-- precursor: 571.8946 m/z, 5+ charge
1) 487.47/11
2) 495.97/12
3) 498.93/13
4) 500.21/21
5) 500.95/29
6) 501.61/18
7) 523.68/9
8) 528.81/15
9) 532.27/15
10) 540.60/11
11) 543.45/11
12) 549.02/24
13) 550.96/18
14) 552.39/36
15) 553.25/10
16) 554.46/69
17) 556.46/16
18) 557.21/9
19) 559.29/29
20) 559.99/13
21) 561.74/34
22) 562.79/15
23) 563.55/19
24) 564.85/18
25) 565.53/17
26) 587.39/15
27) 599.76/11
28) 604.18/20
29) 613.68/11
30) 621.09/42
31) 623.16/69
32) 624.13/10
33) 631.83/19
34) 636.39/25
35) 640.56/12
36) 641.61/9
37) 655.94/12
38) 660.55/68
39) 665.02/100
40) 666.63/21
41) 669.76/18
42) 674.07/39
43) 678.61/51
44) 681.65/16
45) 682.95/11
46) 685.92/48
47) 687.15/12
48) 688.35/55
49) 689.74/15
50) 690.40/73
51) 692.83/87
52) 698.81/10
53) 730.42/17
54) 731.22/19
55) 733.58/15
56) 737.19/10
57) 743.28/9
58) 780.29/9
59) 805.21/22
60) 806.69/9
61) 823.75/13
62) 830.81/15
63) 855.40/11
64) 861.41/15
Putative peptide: VTDKDGNEHTVTVSKDEGVRPTTLEK [99%]
Modifications: none
Molecular formula: C119H199N35O46
Share of listed intensity explained: 8%
Bond coverage: 4 of 25
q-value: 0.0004
Observed mass: 2854.437 Da
Order not fixed by the main ion series: V1-D5, G6-V13, S14-K15, D16-R20, P21-K26
Annotation: b5 559.29; y6 688.35; b13 2+ 698.81; b7 or y13 2+ 730.42; b15 2+ 806.69

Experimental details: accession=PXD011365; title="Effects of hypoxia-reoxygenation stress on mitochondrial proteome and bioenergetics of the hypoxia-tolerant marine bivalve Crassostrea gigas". Taxon: Magallana gigas. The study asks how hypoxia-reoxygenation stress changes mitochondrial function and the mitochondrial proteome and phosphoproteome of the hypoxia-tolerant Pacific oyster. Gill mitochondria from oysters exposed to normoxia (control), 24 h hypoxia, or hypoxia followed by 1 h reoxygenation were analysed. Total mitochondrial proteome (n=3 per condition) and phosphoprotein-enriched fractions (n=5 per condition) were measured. The sample: material: gill mitochondria. The proteins had been digested by trypsin. Spectra were acquired by CID fragmentation. MS2 resolution: low (0.5 m/z tolerance).